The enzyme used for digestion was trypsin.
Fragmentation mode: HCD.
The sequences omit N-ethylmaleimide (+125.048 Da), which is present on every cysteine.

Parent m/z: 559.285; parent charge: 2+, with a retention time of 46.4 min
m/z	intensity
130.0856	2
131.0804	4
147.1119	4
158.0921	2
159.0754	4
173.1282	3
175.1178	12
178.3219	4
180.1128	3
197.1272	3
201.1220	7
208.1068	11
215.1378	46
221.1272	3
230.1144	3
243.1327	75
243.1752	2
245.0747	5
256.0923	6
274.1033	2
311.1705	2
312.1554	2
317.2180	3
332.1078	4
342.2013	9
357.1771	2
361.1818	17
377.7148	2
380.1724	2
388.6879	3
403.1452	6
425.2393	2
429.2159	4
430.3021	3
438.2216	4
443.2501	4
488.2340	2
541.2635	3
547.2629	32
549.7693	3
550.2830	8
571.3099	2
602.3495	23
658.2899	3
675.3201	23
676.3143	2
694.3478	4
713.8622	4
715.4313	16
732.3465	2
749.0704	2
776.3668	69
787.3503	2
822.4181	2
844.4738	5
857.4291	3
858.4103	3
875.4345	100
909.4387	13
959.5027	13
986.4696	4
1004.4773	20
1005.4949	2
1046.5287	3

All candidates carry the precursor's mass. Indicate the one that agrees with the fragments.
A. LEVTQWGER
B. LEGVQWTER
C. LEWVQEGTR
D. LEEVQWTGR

A
Matched b and y ion counts: 13 for A, 5 for B, 6 for C and 5 for D.

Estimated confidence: 99%
Peak annotations:
175.1178  y1
361.1818  y3
547.2629  y4
675.3201  y5
776.3668  y6
388.6879  y6++
875.4345  y7
438.2216  y7++
1004.4773  y8
243.1327  b2
342.2013  b3
443.2501  b4
571.3099  b5
158.0921  y1-NH3
658.2899  y5-NH3
380.1724  y6-NH3++
857.4291  y7-H2O
858.4103  y7-NH3
429.2159  y7-H2O++
986.4696  y8-H2O
425.2393  b4-H2O
215.1378  a2
550.2830  parent-H2O++
173.1282  VT-CO internal
201.1220  VT internal
230.1144  TQ internal